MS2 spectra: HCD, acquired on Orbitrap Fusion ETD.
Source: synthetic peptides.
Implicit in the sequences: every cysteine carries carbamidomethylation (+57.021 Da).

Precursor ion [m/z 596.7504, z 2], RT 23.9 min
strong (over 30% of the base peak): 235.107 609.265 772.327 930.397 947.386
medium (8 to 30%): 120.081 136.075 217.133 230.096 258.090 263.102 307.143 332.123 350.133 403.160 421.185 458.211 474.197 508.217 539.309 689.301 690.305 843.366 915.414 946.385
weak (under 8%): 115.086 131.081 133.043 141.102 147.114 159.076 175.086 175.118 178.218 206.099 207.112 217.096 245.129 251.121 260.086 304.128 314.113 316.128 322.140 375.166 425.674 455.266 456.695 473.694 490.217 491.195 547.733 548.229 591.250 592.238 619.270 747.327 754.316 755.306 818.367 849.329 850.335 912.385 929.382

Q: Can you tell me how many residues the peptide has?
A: 10 residues.

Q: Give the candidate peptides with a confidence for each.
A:
  DFSAYTSNCK (confidence 99%)

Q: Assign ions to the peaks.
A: 120.081 immonium F, 131.081 internal-SA-CO, 133.043 immonium C(cam), 136.075 immonium Y, 147.114 y1, 159.076 internal-SA, 235.107 a2, 263.102 b2, 307.143 y2, 322.140 a3, 332.123 b3-H2O, 350.133 b3, 403.160 b4-H2O, 456.695 y8-H2O++, 491.195 y4-NH3, 508.217 y4, 591.250 y5-H2O, 592.238 y5-NH3, 609.265 y5, 755.306 y6-NH3, 843.366 y7, 912.385 y8-H2O, 930.397 y8
Probably mixed in: MFPAQEEADR/2 at m/z 597.27, with 175.118 y1, 490.217 y4, 619.270 y5, 747.327 y6, 818.367 y7, 915.414 y8